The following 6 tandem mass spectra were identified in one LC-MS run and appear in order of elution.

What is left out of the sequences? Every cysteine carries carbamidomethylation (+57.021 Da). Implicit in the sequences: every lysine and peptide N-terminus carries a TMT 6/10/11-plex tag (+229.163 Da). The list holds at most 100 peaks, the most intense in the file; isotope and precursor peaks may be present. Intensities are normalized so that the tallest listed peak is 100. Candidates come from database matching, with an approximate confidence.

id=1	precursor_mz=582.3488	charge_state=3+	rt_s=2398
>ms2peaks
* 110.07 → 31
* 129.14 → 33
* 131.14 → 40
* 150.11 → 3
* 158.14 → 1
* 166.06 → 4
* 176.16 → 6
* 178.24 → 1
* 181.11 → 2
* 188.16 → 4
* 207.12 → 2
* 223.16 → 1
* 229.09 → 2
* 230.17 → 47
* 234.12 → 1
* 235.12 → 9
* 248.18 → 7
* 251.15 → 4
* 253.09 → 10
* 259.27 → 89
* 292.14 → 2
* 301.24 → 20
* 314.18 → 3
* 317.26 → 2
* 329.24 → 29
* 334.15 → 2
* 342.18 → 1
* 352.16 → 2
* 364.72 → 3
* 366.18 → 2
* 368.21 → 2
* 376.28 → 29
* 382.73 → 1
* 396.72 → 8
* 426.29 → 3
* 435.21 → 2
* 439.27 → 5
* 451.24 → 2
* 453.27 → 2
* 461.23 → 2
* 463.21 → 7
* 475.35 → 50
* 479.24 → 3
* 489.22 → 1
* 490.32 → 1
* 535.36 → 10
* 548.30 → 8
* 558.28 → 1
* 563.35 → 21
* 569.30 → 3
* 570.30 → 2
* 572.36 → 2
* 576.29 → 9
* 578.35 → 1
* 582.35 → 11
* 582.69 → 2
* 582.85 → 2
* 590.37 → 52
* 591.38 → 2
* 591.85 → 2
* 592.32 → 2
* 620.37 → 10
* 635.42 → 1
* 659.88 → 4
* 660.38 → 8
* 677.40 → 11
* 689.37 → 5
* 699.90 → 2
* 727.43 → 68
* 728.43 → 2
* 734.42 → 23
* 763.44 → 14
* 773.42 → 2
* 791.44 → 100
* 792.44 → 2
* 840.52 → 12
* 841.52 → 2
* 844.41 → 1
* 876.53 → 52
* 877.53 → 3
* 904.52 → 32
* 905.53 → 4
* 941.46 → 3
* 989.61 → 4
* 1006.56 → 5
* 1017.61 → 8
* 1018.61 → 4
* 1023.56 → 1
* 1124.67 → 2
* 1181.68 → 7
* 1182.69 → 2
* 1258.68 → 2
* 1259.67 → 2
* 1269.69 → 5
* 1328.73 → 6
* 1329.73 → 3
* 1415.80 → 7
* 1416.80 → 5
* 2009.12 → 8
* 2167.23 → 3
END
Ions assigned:
376.28	y1
475.35	y2
590.37	y3
727.43	y4
840.52	y5
1124.67	y9
1181.68	y10
659.88	y11²⁺
1415.80	y12
329.24	b1
426.29	b2
563.35	b3
620.37	b4
677.40	b5
734.42	b6
791.44	b7
904.52	b8
1017.61	b9
1269.69	b11
572.36	y3-H2O
699.90	y12-NH3²⁺
773.42	b7-H2O
301.24	a1
535.36	a3
763.44	a7
876.53	a8
989.61	a9
207.12	int. PH-CO
223.16	int. IH-CO
229.09	int. GGGG
235.12	int. PH
251.15	int. IH
253.09	int. HD
292.14	int. PHG
352.16	int. HDV
366.18	int. IHD
463.21	int. PHGGGG
110.07	imm H
230.17	tag ion
129.14	reporter
131.14	reporter
591.38	y3 isotope
660.38	y11²⁺ isotope
728.43	y4 isotope
792.44	b7 isotope
841.52	y5 isotope
877.53	a8 isotope
905.53	b8 isotope
1018.61	b9 isotope
1182.69	y10 isotope
1416.80	y12 isotope
Leading candidate: VPHGGGGIIHDVK at M+1
Estimated probability: 0.99
Could also be: none
Molecular formula: C73[13C]8H132N20[15N]2O20
Calculated monoisotopic mass: 1743.0197 Da
Cleavages seen: 12 of 12
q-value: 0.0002

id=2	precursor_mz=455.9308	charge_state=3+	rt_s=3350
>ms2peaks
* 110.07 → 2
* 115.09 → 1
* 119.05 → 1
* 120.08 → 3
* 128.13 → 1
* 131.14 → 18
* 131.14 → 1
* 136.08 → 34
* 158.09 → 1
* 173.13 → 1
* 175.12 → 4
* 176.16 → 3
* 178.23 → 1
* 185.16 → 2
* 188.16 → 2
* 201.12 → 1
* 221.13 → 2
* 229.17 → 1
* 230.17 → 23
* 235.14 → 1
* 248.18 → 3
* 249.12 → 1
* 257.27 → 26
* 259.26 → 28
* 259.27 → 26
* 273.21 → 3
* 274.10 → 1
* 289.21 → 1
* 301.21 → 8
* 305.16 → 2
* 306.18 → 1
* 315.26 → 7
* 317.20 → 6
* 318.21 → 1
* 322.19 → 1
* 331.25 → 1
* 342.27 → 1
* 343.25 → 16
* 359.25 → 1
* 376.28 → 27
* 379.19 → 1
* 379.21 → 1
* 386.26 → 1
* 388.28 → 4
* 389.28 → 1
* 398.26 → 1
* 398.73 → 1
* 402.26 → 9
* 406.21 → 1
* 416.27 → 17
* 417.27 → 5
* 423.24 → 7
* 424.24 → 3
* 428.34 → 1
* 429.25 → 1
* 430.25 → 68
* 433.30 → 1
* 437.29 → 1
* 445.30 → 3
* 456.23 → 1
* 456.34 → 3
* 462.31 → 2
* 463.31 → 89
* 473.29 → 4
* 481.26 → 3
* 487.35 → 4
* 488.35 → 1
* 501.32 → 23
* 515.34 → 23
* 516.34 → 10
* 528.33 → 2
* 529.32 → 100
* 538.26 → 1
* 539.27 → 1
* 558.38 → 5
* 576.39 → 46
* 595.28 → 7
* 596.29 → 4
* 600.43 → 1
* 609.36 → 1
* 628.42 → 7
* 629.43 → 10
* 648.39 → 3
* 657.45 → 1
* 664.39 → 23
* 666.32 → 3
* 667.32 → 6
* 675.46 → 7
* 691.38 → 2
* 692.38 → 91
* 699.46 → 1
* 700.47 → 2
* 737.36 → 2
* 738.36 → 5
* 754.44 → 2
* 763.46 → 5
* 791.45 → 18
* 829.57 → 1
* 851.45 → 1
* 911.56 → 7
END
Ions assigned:
175.12	y1
322.19	y2
423.24	y3
538.26	y4
595.28	y5
666.32	y6
737.36	y7
317.20	b1
416.27	b2
515.34	b3
628.42	b4
699.46	b5
158.09	y1-NH3
305.16	y2-NH3
406.21	y3-NH3
398.26	b2-H2O
289.21	a1
388.28	a2
487.35	a3
600.43	a4
120.08	imm F
230.17	tag ion
128.13	reporter
131.14	reporter
131.14	reporter
318.21	b1 isotope
389.28	a2 isotope
417.27	b2 isotope
424.24	y3 isotope
488.35	a3 isotope
516.34	b3 isotope
539.27	y4 isotope
596.29	y5 isotope
629.43	b4 isotope
667.32	y6 isotope
700.47	b5 isotope
738.36	y7 isotope
Leading candidate: SVVLAAGDTFR at M+1
Estimated probability: 0.90
Could also be: none
Molecular formula: C58[13C]4H102N15[15N]O18
Calculated monoisotopic mass: 1363.7663 Da
Cleavages seen: 10 of 10
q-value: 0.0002

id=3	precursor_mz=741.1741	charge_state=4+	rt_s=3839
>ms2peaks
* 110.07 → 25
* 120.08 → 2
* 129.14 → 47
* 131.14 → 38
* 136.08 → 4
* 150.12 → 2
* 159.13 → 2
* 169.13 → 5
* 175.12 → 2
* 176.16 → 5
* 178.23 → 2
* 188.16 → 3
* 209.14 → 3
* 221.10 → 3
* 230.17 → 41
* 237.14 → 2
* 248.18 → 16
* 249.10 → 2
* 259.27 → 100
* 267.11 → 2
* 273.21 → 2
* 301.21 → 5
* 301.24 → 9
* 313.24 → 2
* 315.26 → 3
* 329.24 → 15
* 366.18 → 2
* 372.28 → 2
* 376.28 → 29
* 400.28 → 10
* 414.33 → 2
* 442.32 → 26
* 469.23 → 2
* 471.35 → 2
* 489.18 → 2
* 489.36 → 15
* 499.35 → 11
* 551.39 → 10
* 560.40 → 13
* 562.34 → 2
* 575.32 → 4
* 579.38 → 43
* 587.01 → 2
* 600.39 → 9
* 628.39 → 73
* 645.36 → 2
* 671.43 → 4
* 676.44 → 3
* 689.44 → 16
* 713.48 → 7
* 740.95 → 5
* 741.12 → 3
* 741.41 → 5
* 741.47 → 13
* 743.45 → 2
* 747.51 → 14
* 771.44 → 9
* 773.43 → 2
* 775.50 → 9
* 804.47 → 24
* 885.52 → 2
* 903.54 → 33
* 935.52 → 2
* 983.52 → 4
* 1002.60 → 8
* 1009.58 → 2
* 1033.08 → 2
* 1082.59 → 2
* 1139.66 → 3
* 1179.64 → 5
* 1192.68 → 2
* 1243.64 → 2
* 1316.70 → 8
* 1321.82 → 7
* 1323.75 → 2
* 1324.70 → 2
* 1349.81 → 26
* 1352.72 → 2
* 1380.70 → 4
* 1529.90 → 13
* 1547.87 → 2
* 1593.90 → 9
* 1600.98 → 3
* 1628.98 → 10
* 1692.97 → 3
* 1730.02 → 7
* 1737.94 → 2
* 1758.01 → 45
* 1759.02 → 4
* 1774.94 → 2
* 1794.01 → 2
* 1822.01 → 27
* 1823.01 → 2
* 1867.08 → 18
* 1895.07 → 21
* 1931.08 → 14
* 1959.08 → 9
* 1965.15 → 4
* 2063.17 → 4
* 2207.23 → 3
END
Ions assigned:
376.28	y1
489.36	y2
560.40	y3
689.44	y4
804.47	y5
903.54	y6
1002.60	y7
1139.66	y8
329.24	b1
442.32	b2
579.38	b3
676.44	b4
775.50	b5
1349.81	b8
1593.90	b10
1692.97	b11
1822.01	b12
1959.08	b13
471.35	y2-H2O
671.43	y4-H2O
1547.87	y12-CH4SO
1529.90	b10-CH4SO
1628.98	b11-CH4SO
1758.01	b12-CH4SO
1895.07	b13-CH4SO
301.24	a1
414.33	a2
551.39	a3
747.51	a5
1321.82	a8
1794.01	a12
1931.08	a13
209.14	int. HV-CO
237.14	int. HV
249.10	int. EH-H2O
267.11	int. EH
366.18	int. VEH
575.32	int. CGK
771.44	int. PVCGK
110.07	imm H
230.17	tag ion
129.14	reporter
131.14	reporter
1759.02	b12-CH4SO isotope
1823.01	b12 isotope
Leading candidate: VLHPVCGKPM(ox)VEHVVDEALK at M+1
Estimated probability: 0.98
Could also be: none
Molecular formula: C124[13C]12H225N30[15N]3O35S2
Calculated monoisotopic mass: 2959.6596 Da
Cleavages seen: 16 of 19
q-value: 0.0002

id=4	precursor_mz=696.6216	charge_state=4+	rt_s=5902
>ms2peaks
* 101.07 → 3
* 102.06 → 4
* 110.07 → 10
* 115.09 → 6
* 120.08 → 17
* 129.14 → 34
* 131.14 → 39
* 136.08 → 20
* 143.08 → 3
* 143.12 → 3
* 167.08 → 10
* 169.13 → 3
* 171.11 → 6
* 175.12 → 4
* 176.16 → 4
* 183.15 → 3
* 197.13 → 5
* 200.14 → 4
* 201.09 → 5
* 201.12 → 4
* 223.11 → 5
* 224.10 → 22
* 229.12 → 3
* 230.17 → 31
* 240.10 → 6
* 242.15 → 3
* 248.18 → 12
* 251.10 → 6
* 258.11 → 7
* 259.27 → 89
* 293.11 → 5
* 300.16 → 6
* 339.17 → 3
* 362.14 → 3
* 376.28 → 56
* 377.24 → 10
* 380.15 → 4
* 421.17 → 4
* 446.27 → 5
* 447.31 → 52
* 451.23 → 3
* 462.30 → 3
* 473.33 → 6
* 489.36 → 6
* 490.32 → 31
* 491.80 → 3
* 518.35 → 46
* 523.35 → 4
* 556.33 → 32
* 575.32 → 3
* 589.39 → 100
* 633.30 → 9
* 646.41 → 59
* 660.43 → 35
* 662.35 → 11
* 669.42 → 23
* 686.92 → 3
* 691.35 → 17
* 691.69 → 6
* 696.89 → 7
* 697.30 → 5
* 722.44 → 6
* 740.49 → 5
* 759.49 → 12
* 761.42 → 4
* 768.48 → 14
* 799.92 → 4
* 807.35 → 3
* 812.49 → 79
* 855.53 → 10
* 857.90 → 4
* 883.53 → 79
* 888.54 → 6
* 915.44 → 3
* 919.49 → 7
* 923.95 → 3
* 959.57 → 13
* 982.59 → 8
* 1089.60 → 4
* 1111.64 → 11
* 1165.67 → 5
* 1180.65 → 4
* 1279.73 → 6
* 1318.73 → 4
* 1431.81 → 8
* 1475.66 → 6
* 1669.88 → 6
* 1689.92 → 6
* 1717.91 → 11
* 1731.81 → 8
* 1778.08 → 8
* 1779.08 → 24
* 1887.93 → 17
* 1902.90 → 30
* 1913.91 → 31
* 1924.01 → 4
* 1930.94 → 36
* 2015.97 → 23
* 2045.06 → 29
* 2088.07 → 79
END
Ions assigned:
376.28	y1
447.31	y2
518.35	y3
660.43	y5
759.49	y6
888.54	y7
959.57	y8
377.24	b1
490.32	b2
589.39	b3
646.41	b4
919.49	b6
1089.60	b8
242.15	int. VAA
300.16	int. AVE
362.14	int. ESY-H2O
380.15	int. ESY
421.17	int. YEQ
101.07	imm Q
102.06	imm E
120.08	imm F
136.08	imm Y
230.17	tag ion
129.14	reporter
131.14	reporter
Leading candidate: FIVGP(ox)CAVESYEQVAEVAAAAK
Estimated probability: 0.90
Could also be: none
Molecular formula: C119[13C]8H201N27[15N]2O38S
Calculated monoisotopic mass: 2782.4617 Da
Cleavages seen: 13 of 21
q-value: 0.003

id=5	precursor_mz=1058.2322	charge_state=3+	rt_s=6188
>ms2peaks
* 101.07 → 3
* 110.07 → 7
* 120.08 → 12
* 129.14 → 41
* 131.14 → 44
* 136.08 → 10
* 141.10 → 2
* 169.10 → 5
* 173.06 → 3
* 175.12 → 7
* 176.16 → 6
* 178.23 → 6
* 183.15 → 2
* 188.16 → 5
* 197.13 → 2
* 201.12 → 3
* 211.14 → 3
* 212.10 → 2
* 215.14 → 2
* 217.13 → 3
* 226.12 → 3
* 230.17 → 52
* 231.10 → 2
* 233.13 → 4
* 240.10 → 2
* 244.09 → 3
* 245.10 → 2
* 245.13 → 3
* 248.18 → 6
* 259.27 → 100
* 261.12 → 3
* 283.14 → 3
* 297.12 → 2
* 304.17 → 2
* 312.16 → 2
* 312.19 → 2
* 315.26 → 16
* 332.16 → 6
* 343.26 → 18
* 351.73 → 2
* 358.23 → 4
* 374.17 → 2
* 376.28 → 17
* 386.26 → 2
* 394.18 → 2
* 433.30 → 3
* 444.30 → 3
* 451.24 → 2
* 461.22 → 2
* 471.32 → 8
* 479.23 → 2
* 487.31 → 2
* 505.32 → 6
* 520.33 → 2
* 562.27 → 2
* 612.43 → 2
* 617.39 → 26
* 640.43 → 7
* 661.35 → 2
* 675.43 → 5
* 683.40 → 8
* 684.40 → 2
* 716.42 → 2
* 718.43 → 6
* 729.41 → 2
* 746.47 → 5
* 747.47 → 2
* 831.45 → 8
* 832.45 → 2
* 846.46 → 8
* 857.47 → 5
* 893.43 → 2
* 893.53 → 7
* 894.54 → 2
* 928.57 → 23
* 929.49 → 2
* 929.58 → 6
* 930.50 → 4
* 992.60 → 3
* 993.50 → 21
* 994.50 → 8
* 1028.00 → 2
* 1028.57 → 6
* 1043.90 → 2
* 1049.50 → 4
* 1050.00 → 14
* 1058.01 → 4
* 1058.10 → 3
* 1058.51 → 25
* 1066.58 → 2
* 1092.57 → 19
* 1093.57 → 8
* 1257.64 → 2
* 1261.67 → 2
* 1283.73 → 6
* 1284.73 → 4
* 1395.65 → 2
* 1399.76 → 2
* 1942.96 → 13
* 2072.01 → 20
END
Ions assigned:
376.28	y1
433.30	y2
520.33	y3
617.39	y4
718.43	y5
928.57	y7
358.23	b1
471.32	b2
683.40	b4
846.46	b5
993.50	b6
1092.57	b7
1028.57	b7-CH4SO
312.19	int. PLT
332.16	int. PAY
479.23	int. PAYF
101.07	imm Q
120.08	imm F
136.08	imm Y
230.17	tag ion
129.14	reporter
131.14	reporter
684.40	b4 isotope
929.58	y7 isotope
994.50	b6 isotope
1093.57	b7 isotope
Leading candidate: QLPDYM(ox)VPAYFTEVTEIPLTPSGK at M+2
Estimated probability: 0.99
Could also be: none
Molecular formula: C141[13C]8H230N28[15N]2O43S
Calculated monoisotopic mass: 3169.6663 Da
Cleavages seen: 12 of 23
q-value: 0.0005

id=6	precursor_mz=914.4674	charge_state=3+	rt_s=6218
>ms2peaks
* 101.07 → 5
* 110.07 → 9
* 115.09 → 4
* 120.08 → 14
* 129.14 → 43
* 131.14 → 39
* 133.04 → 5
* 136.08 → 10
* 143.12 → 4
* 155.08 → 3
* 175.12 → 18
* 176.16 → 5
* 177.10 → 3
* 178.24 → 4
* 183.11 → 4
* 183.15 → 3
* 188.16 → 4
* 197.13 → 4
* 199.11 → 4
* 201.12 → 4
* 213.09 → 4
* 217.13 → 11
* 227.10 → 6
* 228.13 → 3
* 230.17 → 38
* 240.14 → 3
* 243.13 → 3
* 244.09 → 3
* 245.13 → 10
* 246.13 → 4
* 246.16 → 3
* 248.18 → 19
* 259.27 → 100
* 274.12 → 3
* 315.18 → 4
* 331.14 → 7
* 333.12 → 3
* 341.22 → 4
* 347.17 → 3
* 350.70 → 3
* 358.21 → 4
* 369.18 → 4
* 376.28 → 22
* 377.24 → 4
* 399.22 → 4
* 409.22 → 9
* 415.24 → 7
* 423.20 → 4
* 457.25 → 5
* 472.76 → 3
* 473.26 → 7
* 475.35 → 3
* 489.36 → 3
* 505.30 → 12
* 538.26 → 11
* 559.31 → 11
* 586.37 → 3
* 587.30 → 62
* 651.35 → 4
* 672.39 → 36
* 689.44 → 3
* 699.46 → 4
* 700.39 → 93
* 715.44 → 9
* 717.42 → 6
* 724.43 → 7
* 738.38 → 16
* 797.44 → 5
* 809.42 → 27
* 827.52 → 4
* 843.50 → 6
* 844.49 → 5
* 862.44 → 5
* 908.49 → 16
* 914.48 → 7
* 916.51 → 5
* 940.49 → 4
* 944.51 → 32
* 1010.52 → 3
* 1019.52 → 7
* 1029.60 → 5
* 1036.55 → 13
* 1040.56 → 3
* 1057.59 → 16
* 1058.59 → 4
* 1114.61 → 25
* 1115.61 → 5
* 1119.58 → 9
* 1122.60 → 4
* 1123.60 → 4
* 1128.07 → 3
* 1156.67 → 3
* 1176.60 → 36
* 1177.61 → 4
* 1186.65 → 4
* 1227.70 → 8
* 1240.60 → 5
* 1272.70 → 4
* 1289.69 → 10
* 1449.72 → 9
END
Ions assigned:
175.12	y1
246.16	y2
409.22	y3
538.26	y4
651.35	y5
738.38	y6
809.42	y7
908.49	y8
1036.55	y9
1240.60	y11
473.26	b2
587.30	b3
700.39	b4
797.44	b5
944.51	b6
1057.59	b7
1114.61	b8
1227.70	b9
1019.52	y9-NH3
1119.58	y10-CH4SO
1176.60	y11-CH4SO
1289.69	y12-CH4SO
1449.72	y13-CH4SO
1040.56	b7-NH3
559.31	a3
672.39	a4
916.51	a6
1029.60	a7
183.11	int. SI-H2O
201.12	int. SI
217.13	int. PF-CO
228.13	int. NI
243.13	int. IE
245.13	int. PF
246.13	int. IC-CO
274.12	int. IC
331.14	int. GIC
333.12	int. GM(ox)Q
358.21	int. IPF
415.24	int. PFLG
101.07	imm Q
120.08	imm F
133.04	imm C(cam)
136.08	imm Y
230.17	tag ion
129.14	reporter
131.14	reporter
1058.59	b7 isotope
1115.61	b8 isotope
1177.61	y11-CH4SO isotope
Leading candidate: ENNIPFLGICLGM(ox)QVASIEYAR at M+1
Estimated probability: 0.99
Could also be: none
Molecular formula: C118[13C]4H195N30[15N]O36S2
Calculated monoisotopic mass: 2739.3927 Da
Cleavages seen: 18 of 21
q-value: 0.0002

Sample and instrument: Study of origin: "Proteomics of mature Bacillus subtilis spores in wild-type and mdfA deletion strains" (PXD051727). Derived from Bacillus subtilis PY79. Spores lysed in 8 M urea, reduced with TCEP, alkylated with chloroacetamide, digested with LysC and trypsin, C18 desalted, TMT10plex labelled, high-pH reversed-phase fractionated into 8 fractions; nano-UPLC C18 with Orbitrap Fusion Lumos HCD data-dependent acquisition. For digestion, trypsin was used.